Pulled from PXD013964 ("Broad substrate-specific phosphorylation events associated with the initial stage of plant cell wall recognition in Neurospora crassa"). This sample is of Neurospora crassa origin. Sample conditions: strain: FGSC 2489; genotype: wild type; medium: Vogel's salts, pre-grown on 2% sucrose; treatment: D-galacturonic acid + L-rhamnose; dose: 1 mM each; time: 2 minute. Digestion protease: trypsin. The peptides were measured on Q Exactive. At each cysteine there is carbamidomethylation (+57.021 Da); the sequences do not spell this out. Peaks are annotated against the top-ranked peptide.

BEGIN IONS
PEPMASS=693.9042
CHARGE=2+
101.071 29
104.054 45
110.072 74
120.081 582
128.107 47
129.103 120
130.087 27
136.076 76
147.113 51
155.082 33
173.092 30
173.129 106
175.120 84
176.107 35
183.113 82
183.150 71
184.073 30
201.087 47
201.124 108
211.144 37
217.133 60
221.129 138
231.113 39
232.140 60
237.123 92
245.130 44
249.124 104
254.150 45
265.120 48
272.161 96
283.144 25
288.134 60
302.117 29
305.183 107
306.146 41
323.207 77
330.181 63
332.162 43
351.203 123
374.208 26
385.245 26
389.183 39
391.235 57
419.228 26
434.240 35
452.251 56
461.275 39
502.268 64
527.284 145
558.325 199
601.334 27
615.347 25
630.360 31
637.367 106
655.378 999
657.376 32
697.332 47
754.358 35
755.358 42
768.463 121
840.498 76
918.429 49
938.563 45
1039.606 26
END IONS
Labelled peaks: {"147.113": "y(1)", "305.183": "y(3)", "461.275": "y(5)", "558.325": "y(6)", "655.378": "y(7)", "768.463": "y(8)", "938.563": "y(10)", "1039.606": "y(11)", "201.124": "b(2)", "129.103": "y(1)-H2O", "130.087": "y(1)-NH3", "637.367": "y(7)-H2O", "183.113": "b(2)-H2O", "330.181": "b(3)-H2O", "601.334": "b(6)-H2O", "173.129": "a(2)", "155.082": "int. PG", "183.150": "int. LP-CO", "211.144": "int. LP", "221.129": "int. TF-CO", "231.113": "int. TF-H2O", "249.124": "int. TF", "254.150": "int. PGV", "272.161": "int. TGL", "288.134": "int. FTG-H2O", "306.146": "int. FTG", "351.203": "int. PPGV", "385.245": "int. TGLL", "419.228": "int. FTGL", "452.251": "int. PPGVT", "120.081": "immonium F"}
Assignment: VTFTGLLPPGVTGK
Confidence: confident, 99%
Molecular formula: C65H107N15O18 | Precursor error: +1.4 ppm | From protein: Homoaconitase, mitochondrial (lys-4, Q870W1) | Order taken from the database: V1-T2, G5-L6, G10-V11, T12-G13